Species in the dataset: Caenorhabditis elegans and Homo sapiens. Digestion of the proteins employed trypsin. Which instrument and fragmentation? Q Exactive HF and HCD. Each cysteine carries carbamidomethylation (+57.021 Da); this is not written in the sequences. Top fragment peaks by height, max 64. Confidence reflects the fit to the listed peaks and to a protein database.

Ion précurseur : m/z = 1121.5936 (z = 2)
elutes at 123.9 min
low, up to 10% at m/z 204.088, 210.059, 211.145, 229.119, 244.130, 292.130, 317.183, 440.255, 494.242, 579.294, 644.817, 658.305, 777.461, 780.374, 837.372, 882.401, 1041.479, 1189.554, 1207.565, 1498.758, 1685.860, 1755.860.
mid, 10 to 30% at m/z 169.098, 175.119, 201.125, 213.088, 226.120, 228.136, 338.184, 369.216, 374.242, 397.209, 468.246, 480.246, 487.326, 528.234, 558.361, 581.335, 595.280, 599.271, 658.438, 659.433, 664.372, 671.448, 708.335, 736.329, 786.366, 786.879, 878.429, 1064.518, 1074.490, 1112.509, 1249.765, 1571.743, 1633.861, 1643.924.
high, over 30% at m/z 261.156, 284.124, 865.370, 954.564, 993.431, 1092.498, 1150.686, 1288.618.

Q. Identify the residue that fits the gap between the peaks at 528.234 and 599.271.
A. Observed 71.037, residue mass 71.037, matched to alanine (A).

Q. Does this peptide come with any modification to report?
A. No modification to report.

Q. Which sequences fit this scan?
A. PATEEAHEQVPVPADIALLNK (prob. 0.99)

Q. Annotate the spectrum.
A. 1092.498 -> b10+; 1288.618 -> b12+; 993.431 -> b9+; 1150.686 -> y11+; 284.124 -> internal PAD; 261.156 -> y2+; 954.564 -> y9+; 865.370 -> b8+; 468.246 -> internal PADIA; 786.366 -> b15++; 374.242 -> y3+; 736.329 -> b7+; 558.361 -> y5+; 487.326 -> y4+; 1571.743 -> b15+; 397.209 -> internal PADI; 581.335 -> internal PADIAL; 878.429 -> b17++; 480.246 -> internal PVPAD; 708.335 -> a7+; 599.271 -> b6+; 528.234 -> b5+; 671.448 -> y6+; 1249.765 -> y12+; 201.125 -> internal DI-CO; 595.280 -> b11++; 1643.924 -> y15+; 169.098 -> b2+; 1074.490 -> b10-H2O+; 228.136 -> internal QV; 644.817 -> b12++; 229.119 -> internal DI; 494.242 -> internal HEQV; 1189.554 -> b11+; 244.130 -> y2-NH3+; 1755.860 -> b17+; 837.372 -> a8+